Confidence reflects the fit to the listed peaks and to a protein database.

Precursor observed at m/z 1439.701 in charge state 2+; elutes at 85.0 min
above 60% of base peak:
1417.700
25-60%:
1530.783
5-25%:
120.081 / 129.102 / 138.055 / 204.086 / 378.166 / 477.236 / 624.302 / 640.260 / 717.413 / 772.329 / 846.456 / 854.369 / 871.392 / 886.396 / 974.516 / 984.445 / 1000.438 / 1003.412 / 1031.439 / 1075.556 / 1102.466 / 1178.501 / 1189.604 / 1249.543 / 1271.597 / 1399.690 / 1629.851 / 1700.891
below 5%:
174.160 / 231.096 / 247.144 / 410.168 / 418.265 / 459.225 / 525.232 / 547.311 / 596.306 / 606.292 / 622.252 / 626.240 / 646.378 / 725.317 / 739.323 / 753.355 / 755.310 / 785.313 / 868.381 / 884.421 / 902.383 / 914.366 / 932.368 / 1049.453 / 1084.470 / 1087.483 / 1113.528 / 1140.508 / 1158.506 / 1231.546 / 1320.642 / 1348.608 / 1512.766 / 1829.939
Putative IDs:
#1 FVTEFFDYEAVLPMNTGAEAVESALK: very strong, 99%
Formula: C132H196N28O42S
Calculated mass: 2877.3783 Da
Intensity explained: 71%
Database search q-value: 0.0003
Precursor neutral mass: 2877.387 Da
Order taken from the database: F1-V2, T3-E4, F6-D7, G17-A18, S23-K26
Labelled peaks: 418.265 -> y4; 547.311 -> y5; 646.378 -> y6; 717.413 -> y7; 846.456 -> y8; 974.516 -> y10; 1075.556 -> y11; 1189.604 -> y12; 1320.642 -> y13; 1417.700 -> y14; 1530.783 -> y15; 1629.851 -> y16; 1700.891 -> y17; 1829.939 -> y18; 247.144 -> b2; 477.236 -> b4; 624.302 -> b5; 886.396 -> b7; 1049.453 -> b8; 1178.501 -> b9; 1249.543 -> b10; 1348.608 -> b11; 129.102 -> y1-H2O; 1399.690 -> y14-H2O; 1512.766 -> y15-H2O; 459.225 -> b4-H2O; 606.292 -> b5-H2O; 753.355 -> b6-H2O; 868.381 -> b7-H2O; 1031.439 -> b8-H2O; 596.306 -> a5; 231.096 -> int(TE); 378.166 -> int(TEF); 410.168 -> int(FFD); 525.232 -> int(TEFF); 120.081 -> imm. F

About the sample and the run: Proteins were cut into peptides with trypsin.